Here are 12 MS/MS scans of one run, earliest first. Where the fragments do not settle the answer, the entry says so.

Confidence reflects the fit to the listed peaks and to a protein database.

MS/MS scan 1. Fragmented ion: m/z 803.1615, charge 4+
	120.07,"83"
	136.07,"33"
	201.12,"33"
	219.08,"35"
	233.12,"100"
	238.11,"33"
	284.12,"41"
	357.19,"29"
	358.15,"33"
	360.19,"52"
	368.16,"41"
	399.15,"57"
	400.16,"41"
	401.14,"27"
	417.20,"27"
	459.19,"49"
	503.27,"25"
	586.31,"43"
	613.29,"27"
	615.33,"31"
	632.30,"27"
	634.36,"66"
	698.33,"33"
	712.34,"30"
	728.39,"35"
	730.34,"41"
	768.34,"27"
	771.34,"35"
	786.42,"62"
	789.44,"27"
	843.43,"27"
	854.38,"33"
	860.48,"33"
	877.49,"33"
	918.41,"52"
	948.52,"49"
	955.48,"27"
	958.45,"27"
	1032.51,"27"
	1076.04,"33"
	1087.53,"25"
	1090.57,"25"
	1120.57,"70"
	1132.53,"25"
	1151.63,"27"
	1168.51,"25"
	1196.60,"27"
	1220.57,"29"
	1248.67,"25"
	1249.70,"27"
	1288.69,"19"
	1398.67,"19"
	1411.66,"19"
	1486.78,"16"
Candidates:
- [Carbamidomethyl]-NNDKIEFLTPYVVEEIKGDASGVSSLSIK | 0.20
- NND[Carbamidomethyl]KIEFLTPYVVEEIKGDASGVSSLSIK | 0.10
Annotation (top candidate): 120.07: F immonium; 136.07: Y immonium; 615.33: b10(2+); 634.36: y6; 771.34: b6; 877.49: y9; 918.41: b7; 948.52: y10; 955.48: b26(3+); 1090.57: y21(2+); 1120.57: y12; 1132.53: b9; 1220.57: y23(2+); 1248.67: y13; 1288.69: b23(2+)

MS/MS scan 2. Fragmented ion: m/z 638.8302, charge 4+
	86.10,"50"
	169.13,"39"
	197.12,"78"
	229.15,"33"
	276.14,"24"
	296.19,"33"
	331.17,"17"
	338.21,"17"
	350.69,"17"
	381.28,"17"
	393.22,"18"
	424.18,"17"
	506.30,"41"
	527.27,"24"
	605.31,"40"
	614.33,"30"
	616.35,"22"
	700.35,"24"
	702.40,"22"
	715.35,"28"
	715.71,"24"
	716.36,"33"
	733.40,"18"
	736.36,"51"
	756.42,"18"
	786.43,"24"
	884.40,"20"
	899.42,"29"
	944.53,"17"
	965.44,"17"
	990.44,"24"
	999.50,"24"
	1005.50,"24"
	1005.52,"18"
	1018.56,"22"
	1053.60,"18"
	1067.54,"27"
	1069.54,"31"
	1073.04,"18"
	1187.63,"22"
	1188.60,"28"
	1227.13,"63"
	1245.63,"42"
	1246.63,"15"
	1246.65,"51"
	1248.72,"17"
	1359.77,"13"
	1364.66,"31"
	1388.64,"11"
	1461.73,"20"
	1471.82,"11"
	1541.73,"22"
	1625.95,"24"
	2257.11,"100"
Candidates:
- VPVIYEENHLLPMGFIH[Carbamidomethyl]LAFR | 0.70
Annotation: 86.10: L/I immonium; 169.13: a2; 197.12: b2; 296.19: b3; 350.69: y5(2+); 381.28: a4; 393.22: y3; 506.30: y4; 700.35: y5; 715.71: y17(3+); 736.36: y12(2+); 786.43: y19(3+); 944.53: b8; 999.50: y8-18; 1053.60: a9; 1227.13: y20(2+); 1245.63: y10; 1246.63: y10+i; 1471.82: y12; 2257.11: y18

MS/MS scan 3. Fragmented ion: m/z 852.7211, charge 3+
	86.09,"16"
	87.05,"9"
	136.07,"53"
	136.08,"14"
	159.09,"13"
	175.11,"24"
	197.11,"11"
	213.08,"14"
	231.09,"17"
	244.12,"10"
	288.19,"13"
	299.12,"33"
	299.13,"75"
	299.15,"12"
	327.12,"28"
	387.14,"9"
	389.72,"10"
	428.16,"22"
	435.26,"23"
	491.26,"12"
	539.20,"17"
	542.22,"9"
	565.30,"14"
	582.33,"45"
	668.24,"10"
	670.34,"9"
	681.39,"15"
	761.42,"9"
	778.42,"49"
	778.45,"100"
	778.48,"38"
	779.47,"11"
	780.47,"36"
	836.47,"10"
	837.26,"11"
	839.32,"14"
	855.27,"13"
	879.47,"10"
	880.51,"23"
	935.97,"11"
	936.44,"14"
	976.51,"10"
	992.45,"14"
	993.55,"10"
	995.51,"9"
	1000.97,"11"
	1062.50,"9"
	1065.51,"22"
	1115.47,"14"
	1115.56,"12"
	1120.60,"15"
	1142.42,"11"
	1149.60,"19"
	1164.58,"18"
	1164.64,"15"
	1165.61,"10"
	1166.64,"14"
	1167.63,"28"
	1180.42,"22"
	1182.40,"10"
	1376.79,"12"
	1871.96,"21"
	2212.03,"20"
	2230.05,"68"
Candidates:
- YYTEEGNWDLVGNNTPVFFIR, carrying a sodium ion in place of a proton (+21.982 Da) at an undetermined site | 0.90
Annotation: 86.09: L/I immonium; 136.07: Y immonium; 159.09: W immonium; 175.11: y1; 288.19: y2; 299.13: a2; 327.12: b2; 389.72: y6(2+); 428.16: b3; 435.26: y3; 539.20: b4-18; 565.30: y4-17; 582.33: y4; 681.39: y5; 761.42: y6-17; 778.45: y6; 839.32: b14(2+) or y14(2+); 879.47: y7; 976.51: y8-17; 993.55: y8; 1000.97: y17(2+); 1115.47: y19(2+); 1164.58: y10; 1180.42: b9; 1376.79: y12; 2212.03: y19-18; 2230.05: y19

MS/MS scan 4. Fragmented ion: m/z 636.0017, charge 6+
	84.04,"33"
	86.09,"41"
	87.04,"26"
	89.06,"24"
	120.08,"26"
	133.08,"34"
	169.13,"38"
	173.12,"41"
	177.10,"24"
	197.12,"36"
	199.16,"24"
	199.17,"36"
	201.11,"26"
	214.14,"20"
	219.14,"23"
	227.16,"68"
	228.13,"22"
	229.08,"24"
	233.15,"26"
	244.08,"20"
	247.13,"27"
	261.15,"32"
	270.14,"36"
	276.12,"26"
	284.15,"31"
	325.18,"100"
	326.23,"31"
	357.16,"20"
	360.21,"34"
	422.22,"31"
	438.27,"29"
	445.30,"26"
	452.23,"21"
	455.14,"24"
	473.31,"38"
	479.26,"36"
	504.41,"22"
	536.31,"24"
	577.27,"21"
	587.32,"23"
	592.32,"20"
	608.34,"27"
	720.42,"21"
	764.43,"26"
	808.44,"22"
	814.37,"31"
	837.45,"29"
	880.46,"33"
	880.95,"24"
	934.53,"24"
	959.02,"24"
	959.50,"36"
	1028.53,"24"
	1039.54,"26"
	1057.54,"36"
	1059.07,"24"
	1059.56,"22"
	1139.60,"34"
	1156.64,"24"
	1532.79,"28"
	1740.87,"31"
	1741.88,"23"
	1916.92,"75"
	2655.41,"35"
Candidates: no confident match

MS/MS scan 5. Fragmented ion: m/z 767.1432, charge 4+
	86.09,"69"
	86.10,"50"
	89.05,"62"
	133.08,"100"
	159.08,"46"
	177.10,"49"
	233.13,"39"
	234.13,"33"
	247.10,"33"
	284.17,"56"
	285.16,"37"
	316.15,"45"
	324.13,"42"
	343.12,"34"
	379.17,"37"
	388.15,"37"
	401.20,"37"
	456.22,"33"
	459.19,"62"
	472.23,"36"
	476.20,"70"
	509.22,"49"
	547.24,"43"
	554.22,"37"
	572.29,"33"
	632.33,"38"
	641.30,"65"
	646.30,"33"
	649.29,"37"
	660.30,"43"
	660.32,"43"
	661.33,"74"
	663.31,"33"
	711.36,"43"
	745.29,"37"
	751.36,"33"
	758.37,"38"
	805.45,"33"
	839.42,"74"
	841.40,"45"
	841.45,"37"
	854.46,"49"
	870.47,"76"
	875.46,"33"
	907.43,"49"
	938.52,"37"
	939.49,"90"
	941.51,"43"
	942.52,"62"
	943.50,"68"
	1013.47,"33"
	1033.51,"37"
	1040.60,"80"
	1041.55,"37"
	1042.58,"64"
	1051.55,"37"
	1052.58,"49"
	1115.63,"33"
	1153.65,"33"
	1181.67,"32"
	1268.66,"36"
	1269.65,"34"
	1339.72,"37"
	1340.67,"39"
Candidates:
- APYTDLPIAVLVN[Deamidated]GGSASASEIVAGALQDHK | 0.45
- APYTDLPIAVLVNGGSASASEIVAGALQDHK at M+1 | 0.25
- APYTDLPIAVLVNGGSASASEIVAGALQ[Deamidated]DHK | 0.10
Annotation (top candidate): 86.09: L/I immonium; 284.17: y2; 661.33: b6; 711.36: y6; 758.37: b7; 839.42: y8; 907.43: y19(2+); 938.52: y9; 942.52: b9; 943.50: b20(2+); 1013.47: y21(2+); 1051.55: y10

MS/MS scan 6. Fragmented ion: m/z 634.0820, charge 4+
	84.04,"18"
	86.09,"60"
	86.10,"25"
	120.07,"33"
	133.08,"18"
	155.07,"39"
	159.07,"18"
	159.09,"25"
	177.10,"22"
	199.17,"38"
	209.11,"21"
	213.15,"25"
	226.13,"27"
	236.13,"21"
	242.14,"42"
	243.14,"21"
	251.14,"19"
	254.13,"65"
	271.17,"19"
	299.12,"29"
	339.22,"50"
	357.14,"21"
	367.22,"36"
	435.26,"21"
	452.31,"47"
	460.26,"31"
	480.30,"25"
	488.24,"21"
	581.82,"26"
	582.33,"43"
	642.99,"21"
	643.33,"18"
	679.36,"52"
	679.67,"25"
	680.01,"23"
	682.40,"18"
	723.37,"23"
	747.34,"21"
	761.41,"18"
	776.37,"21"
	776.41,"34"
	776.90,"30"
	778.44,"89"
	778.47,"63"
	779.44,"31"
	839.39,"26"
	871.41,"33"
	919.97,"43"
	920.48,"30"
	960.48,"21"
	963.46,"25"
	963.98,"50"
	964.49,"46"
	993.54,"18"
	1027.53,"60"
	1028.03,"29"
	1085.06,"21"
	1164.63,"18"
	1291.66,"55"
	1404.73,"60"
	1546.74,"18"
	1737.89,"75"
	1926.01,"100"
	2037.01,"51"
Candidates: none found

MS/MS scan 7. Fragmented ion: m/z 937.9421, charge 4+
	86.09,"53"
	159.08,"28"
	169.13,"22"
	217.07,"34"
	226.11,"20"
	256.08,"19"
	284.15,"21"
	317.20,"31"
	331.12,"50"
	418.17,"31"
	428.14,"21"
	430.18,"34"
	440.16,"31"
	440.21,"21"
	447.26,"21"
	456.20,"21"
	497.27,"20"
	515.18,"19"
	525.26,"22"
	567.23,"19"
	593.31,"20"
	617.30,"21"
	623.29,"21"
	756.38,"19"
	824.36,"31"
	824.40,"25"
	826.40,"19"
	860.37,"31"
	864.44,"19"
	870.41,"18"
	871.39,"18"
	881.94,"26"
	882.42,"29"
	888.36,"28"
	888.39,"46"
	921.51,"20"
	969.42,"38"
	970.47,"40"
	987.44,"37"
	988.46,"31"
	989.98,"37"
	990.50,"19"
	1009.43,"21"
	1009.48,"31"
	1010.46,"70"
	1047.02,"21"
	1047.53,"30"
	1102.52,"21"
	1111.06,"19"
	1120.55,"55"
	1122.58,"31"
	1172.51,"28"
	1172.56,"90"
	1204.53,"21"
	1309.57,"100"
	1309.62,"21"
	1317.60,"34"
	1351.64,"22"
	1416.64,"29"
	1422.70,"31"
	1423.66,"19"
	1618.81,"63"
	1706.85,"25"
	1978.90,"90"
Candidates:
- N[Deamidated]GSWSQGGLVSENVLQISEGSPVLHYGQAC[Carbamidomethyl]FEGLK | 0.75
- NGSWSQ[Deamidated]GGLVSENVLQISEGSPVLHYGQAC[Carbamidomethyl]FEGLK | 0.05
- NGSWSQ[Deamidated]GGLVSENVLQLSEGSPVLHYGQAC[Carbamidomethyl]FEGLK | 0.05
Annotation (top candidate): 86.09: L/I immonium; 159.08: W immonium; 317.20: y3; 418.17: a4; 428.14: b4-18; 515.18: b5-18; 593.31: y5; 824.36: y7; 860.37: a9; 870.41: b9-18; 871.39: b9-17; 882.42: y16(2+); 888.39: b9; 921.51: y25(3+); 969.42: b10-18; 970.47: b10-17; 987.44: b10; 989.98: y18(2+); 1009.48: y9; 1172.56: y10; 1309.57: y11; 1317.60: b13; 1416.64: b14; 1422.70: y12; 1423.66: y12+i; 1618.81: y14; 1978.90: y18

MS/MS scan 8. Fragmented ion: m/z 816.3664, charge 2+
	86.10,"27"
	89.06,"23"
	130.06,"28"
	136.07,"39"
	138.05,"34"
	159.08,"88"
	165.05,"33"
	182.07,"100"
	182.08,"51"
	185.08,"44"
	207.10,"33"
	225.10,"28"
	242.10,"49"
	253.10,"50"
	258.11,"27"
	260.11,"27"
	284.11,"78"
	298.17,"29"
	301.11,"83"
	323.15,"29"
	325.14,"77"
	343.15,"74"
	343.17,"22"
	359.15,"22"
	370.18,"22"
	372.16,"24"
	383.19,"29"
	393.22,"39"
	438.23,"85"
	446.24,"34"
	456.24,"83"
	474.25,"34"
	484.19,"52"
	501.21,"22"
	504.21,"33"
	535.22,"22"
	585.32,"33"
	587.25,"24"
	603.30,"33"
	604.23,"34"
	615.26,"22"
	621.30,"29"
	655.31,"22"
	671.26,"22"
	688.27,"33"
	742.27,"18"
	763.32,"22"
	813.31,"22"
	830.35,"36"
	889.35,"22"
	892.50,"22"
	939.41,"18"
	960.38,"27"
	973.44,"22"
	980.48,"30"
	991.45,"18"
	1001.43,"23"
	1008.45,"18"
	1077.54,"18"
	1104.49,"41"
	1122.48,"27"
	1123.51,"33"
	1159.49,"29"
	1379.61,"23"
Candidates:
- SATTLFGSGWNWAAY | 0.99
Annotation: 86.10: L/I immonium; 136.07: Y immonium; 182.07: y1; 242.10: b3-18; 253.10: y2; 260.11: b3; 343.15: b4-18; 446.24: a5; 456.24: b5-18; 474.25: b5; 603.30: b6-18; 621.30: b6; 1008.45: b10; 1104.49: b11-18; 1122.48: b11; 1379.61: b13

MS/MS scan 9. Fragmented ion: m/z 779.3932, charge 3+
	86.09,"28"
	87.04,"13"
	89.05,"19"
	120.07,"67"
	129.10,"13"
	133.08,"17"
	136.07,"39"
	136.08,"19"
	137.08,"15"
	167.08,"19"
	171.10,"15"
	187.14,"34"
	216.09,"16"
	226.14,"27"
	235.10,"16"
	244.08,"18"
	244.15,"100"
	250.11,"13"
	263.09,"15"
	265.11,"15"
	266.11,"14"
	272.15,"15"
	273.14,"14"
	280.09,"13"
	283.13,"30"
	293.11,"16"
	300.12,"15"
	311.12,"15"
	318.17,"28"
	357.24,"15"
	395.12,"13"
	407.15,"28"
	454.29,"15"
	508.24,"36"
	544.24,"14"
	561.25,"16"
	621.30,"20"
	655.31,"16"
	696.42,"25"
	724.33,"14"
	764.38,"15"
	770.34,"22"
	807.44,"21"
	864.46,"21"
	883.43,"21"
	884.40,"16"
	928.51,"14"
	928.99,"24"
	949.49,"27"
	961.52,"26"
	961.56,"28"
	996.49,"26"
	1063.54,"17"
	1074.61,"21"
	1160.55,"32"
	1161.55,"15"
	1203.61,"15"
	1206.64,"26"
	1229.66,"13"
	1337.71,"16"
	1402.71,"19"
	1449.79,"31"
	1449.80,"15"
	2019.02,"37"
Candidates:
- LGFYENYLDFIH[Carbamidomethyl]AELPLPK | 0.70
Annotation: 86.09: L/I immonium; 120.07: F immonium; 129.10: y1-18; 136.07: Y immonium; 171.10: b2; 226.14: y2-18; 244.15: y2; 300.12: b3-18; 318.17: b3; 357.24: y3; 454.29: y4; 696.42: y6; 724.33: b6; 807.44: y13(2+); 864.46: y14(2+); 928.51: y15(2+); 961.56: y8; 1074.61: y9; 1449.79: y12; 2019.02: y16

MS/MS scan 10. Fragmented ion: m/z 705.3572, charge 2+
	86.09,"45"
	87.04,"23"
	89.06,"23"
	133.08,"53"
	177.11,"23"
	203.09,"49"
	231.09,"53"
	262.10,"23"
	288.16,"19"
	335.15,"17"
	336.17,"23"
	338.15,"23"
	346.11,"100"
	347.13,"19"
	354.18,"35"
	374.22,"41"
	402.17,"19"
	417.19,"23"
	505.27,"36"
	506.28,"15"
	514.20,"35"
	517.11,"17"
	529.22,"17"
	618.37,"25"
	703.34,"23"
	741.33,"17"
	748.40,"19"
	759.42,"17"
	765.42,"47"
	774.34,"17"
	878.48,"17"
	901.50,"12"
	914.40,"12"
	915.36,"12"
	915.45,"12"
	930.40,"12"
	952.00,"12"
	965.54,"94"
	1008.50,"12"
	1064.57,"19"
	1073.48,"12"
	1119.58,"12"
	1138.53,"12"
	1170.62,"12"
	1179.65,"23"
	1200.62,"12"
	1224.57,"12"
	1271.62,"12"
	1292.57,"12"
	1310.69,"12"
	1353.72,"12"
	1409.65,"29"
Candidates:
- TEDVSLFIMNLK | 0.99
Annotation: 86.09: L/I immonium; 203.09: a2; 231.09: b2; 346.11: b3; 374.22: y3; 417.19: a4; 505.27: y4; 506.28: y4+i; 514.20: b5-18; 618.37: y5; 748.40: y6-17; 765.42: y6; 774.34: b7-18; 878.48: y7; 965.54: y8; 1008.50: a9; 1064.57: y9; 1179.65: y10

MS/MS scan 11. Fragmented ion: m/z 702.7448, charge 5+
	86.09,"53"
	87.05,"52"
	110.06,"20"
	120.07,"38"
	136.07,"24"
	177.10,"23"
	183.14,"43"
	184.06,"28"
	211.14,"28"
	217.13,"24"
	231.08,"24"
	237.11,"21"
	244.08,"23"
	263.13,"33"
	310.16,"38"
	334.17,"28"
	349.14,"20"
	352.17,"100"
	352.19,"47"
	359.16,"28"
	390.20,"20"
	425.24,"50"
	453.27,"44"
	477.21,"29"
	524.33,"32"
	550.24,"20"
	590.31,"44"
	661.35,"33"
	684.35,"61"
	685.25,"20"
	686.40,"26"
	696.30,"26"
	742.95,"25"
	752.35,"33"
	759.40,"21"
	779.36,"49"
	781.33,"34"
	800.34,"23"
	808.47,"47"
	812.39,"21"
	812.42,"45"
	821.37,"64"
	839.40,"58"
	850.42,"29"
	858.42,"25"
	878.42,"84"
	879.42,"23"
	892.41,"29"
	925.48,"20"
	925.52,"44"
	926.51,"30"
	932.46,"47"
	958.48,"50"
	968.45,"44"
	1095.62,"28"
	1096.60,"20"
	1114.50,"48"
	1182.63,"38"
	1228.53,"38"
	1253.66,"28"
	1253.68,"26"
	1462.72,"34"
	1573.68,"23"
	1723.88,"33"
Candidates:
- APHFLE[Carbamidomethyl]SFQNYAPLLEVNEASGLLQC[Carbamidomethyl]VHLR | 0.30
Annotation: 86.09: L/I immonium; 110.06: H immonium; 120.07: F immonium; 136.07: Y immonium; 425.24: y3; 453.27: b4; 524.33: y4; 684.35: y5; 685.25: y5+i; 696.30: b11(2+); 752.35: b6; 812.42: y6; 821.37: b7-18; 839.40: b7; 925.52: y7; 926.51: y7+i; 968.45: b8-18; 1095.62: y9; 1096.60: y9+i; 1114.50: b9; 1182.63: y10; 1228.53: b10; 1253.66: y11; 1462.72: b12

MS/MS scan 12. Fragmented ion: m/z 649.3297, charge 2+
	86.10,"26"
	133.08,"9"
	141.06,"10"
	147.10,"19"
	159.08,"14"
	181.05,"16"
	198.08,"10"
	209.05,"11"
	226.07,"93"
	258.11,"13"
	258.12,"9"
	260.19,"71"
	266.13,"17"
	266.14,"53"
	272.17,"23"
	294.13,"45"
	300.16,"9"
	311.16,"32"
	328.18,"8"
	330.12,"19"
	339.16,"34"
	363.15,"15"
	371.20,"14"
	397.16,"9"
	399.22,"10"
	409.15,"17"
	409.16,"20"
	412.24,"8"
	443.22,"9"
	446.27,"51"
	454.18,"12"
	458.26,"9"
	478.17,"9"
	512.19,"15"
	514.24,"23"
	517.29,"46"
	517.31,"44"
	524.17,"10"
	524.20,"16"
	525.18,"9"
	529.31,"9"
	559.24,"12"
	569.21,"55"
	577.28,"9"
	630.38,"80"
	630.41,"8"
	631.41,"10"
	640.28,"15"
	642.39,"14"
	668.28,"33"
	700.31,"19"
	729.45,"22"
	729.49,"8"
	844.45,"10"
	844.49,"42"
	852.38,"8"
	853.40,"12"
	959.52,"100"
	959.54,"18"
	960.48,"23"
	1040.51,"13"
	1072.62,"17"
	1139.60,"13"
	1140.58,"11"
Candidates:
- [Carbamidomethyl]-EALSATHGDVIK | 0.35
- E[Carbamidomethyl]ALSATHGDVIK | 0.05
Annotation (top candidate): 86.10: L/I immonium; 147.10: y1; 159.08: a1; 258.11: b2; 260.19: y2; 371.20: b3; 458.26: b4; 514.24: y5-17; 529.31: b5; 630.38: b6; 640.28: p-18(2+); 668.28: y6; 1040.51: y10

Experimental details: Sample details: organism: Helicobacter pylori. Cleaved with trypsin. Expect fragment mass errors of up to 0.5 m/z.